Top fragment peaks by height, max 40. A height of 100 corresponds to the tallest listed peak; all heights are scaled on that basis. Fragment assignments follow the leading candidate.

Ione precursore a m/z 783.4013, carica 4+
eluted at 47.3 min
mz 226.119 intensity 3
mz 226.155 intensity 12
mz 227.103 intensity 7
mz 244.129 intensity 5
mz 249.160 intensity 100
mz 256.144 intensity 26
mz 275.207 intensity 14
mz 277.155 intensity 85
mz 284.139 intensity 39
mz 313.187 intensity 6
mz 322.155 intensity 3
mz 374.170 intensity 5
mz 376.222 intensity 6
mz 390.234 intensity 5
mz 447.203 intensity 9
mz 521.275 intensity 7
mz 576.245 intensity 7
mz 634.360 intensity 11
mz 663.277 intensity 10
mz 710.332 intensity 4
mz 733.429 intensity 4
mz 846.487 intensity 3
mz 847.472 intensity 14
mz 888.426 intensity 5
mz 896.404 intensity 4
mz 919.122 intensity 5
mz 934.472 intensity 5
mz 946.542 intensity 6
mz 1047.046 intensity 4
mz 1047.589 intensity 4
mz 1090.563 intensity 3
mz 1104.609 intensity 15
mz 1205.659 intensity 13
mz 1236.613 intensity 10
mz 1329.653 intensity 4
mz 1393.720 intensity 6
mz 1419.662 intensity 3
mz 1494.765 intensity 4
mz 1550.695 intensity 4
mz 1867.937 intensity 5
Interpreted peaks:
mz,ion
275.207,y2
390.234,y3
521.275,y4
634.360,y5
733.429,y6
847.472,y7
946.542,y8
1047.589,y9
1104.609,y10
1205.659,y11
1393.720,y13
1494.765,y14
1867.937,y17
934.472,y17²⁺
1047.046,y19²⁺
1090.563,y20²⁺
1236.613,y22²⁺
1329.653,y23²⁺
919.122,y24³⁺
277.155,b2
376.222,b3
249.160,a2
226.155,internal PK
227.103,internal PE
244.129,internal N[Deamidated]K
256.144,internal PW-CO
284.139,internal PW
313.187,internal SPK
374.170,internal PEF
447.203,internal PWY
576.245,internal PWYE
663.277,internal PWYES
Peptide call: LYVPWYESPKPEFTGMTGTVNVLMN[Deamidated]KK
Confidence in the match: confident
Molecular formula: C145H220N32O41S2
Monoisotopic mass: 3129.5555 Da
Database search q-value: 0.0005
From protein: Uncharacterized protein (RIL182_01434, C7GGY8)
Position in protein: 88-114

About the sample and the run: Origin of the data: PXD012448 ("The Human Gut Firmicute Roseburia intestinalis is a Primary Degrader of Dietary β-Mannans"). Sample: Roseburia intestinalis L1-82. Experimental condition: strain: L1-82; genome: PRJNA30005; medium: YCFA with 0.5% acetylated galactoglucomannan; time: mid-exponential phase. Digestion protease: trypsin. Mass spectrometer: Q Exactive. Fragmentation method: HCD.